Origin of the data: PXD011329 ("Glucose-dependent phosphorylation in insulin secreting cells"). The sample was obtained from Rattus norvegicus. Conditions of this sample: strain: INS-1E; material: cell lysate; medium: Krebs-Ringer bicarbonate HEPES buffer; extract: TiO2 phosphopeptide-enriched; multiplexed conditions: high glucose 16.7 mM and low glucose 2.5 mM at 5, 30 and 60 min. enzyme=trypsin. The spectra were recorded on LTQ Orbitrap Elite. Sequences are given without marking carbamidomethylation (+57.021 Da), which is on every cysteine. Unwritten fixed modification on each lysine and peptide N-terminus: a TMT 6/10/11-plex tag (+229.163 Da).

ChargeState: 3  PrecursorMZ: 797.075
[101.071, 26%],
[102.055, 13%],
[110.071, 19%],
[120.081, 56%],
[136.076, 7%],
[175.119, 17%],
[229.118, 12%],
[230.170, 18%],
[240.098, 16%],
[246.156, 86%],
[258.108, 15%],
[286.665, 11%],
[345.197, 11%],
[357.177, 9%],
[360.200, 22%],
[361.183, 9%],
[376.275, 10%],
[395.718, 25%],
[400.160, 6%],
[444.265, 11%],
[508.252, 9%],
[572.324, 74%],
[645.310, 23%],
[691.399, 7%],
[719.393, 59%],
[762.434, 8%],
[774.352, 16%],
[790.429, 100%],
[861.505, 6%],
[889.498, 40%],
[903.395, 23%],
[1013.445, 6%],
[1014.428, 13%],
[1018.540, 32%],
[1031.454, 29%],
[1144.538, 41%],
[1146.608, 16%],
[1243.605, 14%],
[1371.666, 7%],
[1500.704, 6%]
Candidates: {"DVQFAVEQVLQEEHFDAR": "99%"}
Formula: C103[13C]4H162N27[15N]O34
Calculated mass: 2388.1913 Da
Bond coverage: 17 of 17
Species: Rattus norvegicus
Neutral mass: 2388.203 Da
Order taken from the database: none
Labelled peaks: 101.071: Imm-Q, 102.055: Imm-E, 110.071: Imm-H, 120.081: Imm-F, 175.119: y1, 229.118: internal VE, 230.170: tag ion, 240.098: internal EQ-H2O, 246.156: y2, 258.108: internal EQ, 345.197: b1, 357.177: internal VEQ, 361.183: y3, 400.160: internal HFD, 444.265: b2, 508.252: y4, 572.324: b3, 645.310: y5, 691.399: a4, 719.393: b4, 762.434: a5, 774.352: y6, 790.429: b5, 861.505: a6, 889.498: b6, 903.395: y7, 1013.445: y8-H2O, 1014.428: y8-NH3, 1018.540: b7, 1031.454: y8, 1144.538: y9, 1146.608: b8, 1243.605: y10, 1371.666: y11, 1500.704: y12